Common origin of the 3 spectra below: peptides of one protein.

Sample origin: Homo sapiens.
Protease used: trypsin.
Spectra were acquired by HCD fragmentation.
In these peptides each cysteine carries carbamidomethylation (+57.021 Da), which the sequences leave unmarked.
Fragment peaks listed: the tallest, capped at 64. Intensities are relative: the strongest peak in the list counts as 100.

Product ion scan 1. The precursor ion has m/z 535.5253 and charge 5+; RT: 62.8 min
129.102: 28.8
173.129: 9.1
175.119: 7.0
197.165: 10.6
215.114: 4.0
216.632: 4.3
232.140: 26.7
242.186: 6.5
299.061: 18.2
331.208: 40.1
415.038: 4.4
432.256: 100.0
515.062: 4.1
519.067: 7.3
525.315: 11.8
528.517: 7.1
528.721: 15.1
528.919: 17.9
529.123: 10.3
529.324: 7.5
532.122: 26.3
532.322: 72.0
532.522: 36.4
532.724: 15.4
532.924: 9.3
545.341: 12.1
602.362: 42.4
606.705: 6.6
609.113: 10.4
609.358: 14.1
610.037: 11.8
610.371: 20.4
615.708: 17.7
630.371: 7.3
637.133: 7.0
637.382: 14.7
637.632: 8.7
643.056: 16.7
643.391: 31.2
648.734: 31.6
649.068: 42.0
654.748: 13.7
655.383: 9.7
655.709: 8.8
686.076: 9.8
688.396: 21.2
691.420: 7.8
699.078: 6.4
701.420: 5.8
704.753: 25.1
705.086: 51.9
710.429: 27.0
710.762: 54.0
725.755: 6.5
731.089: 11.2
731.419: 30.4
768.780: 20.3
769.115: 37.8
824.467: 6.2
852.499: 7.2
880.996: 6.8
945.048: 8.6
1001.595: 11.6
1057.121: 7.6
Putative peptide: KLKIQVTRAFIAARTFVQGLTVGR (99%)
Labelled peaks:
175.119,y1
215.114,y2-NH3
216.632,y4^2+
232.140,y2
242.186,b2
331.208,y3
432.256,y4
532.122,prec-NH3^5+
532.322,prec-NH3^5+ iso1
532.522,prec-NH3^5+ iso2
532.724,prec-NH3^5+ iso3
545.341,y5
602.362,y6
615.708,b16^3+
648.734,b17^3+
649.068,b17^3+ iso1
655.383,y18^3+
688.396,y13^2+
691.420,b18^3+
710.429,b19^3+
710.762,b19^3+ iso1
731.089,y20^3+
768.780,y21^3+
769.115,y21^3+ iso1

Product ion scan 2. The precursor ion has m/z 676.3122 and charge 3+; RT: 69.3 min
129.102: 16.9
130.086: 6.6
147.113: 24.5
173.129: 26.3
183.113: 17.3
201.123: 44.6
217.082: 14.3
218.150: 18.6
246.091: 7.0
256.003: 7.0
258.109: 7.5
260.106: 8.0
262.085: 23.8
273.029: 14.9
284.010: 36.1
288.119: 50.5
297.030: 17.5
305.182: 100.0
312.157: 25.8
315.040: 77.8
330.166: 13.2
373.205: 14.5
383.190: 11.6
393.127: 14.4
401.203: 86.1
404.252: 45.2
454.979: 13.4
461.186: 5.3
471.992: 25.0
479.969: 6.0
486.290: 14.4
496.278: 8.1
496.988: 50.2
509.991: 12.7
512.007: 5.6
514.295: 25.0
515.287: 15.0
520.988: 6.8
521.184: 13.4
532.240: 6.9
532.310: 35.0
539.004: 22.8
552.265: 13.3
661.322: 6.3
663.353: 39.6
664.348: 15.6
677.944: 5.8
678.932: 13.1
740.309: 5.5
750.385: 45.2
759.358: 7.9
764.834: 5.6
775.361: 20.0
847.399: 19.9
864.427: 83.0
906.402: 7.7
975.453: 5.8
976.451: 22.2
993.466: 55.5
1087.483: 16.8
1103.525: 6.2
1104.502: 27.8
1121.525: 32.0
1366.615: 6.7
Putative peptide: ISEAIM(ox)NMQENSMQVSAK (98%)
Labelled peaks:
129.102,y1-H2O
130.086,y1-NH3
147.113,y1
173.129,a2
183.113,b2-H2O
201.123,b2
217.082,internal SE
218.150,y2
246.091,internal NM
258.109,internal QE
260.106,internal MQ
262.085,internal M(ox)N
288.119,internal SEA
305.182,y3
312.157,b3-H2O
330.166,b3
373.205,a4
383.190,b4-H2O
393.127,internal M(ox)NM
401.203,b4
404.252,y4
486.290,a5
496.278,b5-H2O
514.295,b5
515.287,y5-NH3
521.184,internal M(ox)NMQ
532.310,y5
552.265,y10-H2O^2+
661.322,b6
663.353,y6
750.385,y7
775.361,b7
847.399,y8-NH3
864.427,y8
906.402,b8
975.453,y9-H2O
976.451,y9-NH3
993.466,y9
1103.525,y10-H2O
1104.502,y10-NH3
1121.525,y10
1366.615,y12

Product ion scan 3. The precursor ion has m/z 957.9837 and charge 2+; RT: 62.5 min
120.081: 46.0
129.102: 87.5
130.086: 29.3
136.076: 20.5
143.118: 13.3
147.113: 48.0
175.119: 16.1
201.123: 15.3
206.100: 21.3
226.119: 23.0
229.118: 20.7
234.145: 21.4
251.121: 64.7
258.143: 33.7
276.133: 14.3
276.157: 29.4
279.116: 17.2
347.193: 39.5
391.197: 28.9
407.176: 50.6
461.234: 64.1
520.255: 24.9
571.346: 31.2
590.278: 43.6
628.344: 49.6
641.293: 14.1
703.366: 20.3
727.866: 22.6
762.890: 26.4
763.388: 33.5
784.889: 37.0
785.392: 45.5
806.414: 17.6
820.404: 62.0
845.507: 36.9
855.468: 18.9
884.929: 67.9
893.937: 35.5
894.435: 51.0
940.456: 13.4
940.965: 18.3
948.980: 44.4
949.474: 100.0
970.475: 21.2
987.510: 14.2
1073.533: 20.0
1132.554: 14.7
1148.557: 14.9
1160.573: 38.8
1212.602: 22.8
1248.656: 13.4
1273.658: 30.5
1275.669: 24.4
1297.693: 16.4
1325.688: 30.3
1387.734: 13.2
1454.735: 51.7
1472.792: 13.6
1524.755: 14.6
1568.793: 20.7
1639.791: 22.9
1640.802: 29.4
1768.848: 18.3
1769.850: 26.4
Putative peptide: KFDEFFRELLENAEK (99%)
Labelled peaks:
120.081,imm. F
129.102,y1-H2O
130.086,y1-NH3
147.113,y1
258.143,y2-H2O
276.157,y2
347.193,y3
391.197,b3
461.234,y4
590.278,y5
703.366,y6
727.866,b11^2+
762.890,y12^2+
763.388,y12^2+ iso1
784.889,b12^2+
785.392,b12^2+ iso1
820.404,b13^2+
884.929,b14^2+
893.937,y14^2+
894.435,y14^2+ iso1
948.980,prec-H2O^2+
949.474,prec-NH3^2+
970.475,b7
1212.602,b9
1248.656,y10
1297.693,a10
1325.688,b10
1454.735,b11
1524.755,y12
1639.791,b13
1640.802,b13 iso1
1768.848,b14
1769.850,y14-NH3

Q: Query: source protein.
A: Glypican-6 (GPC6, Q9Y625).

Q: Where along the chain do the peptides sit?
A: KFDEFFRELLENAEK (104-118), KLKIQVTRAFIAARTFVQGLTVGR (206-229), ISEAIMNMQENSMQVSAK (319-336).

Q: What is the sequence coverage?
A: 10% of the sequence (57 out of 555 residues).